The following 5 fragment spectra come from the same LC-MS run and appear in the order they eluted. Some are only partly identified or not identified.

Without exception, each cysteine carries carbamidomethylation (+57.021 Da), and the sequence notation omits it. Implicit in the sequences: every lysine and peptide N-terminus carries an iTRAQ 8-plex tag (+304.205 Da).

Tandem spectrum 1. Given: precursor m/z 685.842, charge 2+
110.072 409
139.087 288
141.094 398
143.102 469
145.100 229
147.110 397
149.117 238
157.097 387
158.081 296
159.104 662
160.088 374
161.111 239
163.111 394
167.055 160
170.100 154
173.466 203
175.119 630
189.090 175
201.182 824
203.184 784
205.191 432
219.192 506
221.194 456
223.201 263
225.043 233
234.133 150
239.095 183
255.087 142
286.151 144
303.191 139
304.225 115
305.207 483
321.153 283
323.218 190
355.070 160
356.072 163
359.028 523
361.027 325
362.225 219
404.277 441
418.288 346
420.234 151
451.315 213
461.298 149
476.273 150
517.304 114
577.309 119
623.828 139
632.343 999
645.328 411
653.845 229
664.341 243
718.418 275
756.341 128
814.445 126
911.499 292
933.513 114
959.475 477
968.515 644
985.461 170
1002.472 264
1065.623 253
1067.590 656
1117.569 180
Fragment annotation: nothing assigned
Ranked matches: unassigned
Observed mass: 1369.669 Da

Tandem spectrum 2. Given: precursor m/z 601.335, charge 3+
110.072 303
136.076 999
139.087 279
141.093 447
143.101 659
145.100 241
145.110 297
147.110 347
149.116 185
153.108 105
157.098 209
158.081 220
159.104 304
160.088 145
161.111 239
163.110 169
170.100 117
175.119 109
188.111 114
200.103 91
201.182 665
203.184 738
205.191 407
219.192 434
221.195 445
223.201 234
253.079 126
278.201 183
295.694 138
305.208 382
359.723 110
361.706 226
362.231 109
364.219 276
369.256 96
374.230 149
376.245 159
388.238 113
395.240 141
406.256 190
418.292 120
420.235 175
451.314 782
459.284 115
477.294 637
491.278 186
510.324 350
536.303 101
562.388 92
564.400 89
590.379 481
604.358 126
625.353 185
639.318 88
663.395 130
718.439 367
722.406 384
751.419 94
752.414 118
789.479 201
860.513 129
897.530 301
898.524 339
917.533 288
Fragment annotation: nothing assigned
Ranked matches: no peptide assigned
Observed mass: 1800.983 Da

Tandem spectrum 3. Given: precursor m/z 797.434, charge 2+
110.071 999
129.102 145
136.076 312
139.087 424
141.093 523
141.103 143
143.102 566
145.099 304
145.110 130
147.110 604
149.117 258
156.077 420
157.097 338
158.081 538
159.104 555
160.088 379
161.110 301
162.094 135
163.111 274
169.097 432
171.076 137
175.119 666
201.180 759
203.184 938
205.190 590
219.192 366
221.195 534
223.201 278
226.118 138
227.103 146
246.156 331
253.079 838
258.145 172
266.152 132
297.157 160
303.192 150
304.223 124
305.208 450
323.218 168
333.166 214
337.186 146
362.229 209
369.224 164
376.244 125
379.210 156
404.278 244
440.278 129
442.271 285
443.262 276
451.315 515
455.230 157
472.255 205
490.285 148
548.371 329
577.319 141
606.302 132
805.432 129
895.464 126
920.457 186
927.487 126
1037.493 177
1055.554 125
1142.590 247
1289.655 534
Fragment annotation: y1 = 175.119; y2 = 246.156; y10 = 1142.590; y4 = 472.255; y4-NH3 = 455.230; y8 = 927.487; y9 = 1055.554
Ranked matches:
- FSQEVQVPEAR, probability 70%
Observed mass: 1592.853 Da

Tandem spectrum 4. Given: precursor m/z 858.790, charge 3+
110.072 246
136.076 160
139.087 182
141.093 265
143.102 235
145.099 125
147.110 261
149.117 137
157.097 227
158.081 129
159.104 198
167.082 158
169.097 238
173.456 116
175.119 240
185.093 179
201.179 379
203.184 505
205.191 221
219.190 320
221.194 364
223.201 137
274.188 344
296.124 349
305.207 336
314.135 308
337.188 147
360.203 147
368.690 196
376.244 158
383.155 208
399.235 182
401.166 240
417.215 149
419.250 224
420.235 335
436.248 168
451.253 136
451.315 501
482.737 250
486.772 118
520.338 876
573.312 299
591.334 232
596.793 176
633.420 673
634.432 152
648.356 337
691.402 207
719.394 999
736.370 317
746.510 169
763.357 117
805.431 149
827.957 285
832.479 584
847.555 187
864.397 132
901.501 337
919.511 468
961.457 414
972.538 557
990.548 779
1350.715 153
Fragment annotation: nothing assigned
Ranked matches: no peptide assigned
Observed mass: 2573.348 Da

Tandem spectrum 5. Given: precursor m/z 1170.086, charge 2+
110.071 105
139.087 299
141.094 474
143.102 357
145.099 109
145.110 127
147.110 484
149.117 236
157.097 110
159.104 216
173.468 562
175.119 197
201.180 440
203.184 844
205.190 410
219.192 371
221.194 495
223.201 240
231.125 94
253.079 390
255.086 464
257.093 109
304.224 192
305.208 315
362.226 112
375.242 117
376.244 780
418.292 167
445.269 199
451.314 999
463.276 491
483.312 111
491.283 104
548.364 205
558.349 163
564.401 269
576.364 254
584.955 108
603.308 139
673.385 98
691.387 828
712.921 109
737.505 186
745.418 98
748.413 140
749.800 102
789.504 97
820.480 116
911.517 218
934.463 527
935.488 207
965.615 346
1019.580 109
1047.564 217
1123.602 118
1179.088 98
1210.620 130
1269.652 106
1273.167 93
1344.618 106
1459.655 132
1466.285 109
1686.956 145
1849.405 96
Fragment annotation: nothing assigned
Ranked matches: no confident match
Observed mass: 2338.157 Da

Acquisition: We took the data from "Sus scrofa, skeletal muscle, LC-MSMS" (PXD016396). Species of origin: Sus scrofa domesticus. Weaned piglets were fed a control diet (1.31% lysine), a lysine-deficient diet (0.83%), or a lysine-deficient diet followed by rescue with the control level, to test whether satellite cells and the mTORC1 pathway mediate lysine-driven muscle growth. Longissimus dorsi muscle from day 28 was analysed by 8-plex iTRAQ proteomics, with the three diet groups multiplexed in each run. Recorded for this sample: run type: fraction series; strain: Duroc x Landrace x Large White crossbred; material: longissimus dorsi skeletal muscle; multiplexed diets: control (1.31% lysine), lysine deficiency (0.83% lysine), lysine rescue, pooled reference; fraction: 12. Protease: trypsin. The peptide ions were fragmented by HCD; the mass spectrometer was Orbitrap Fusion.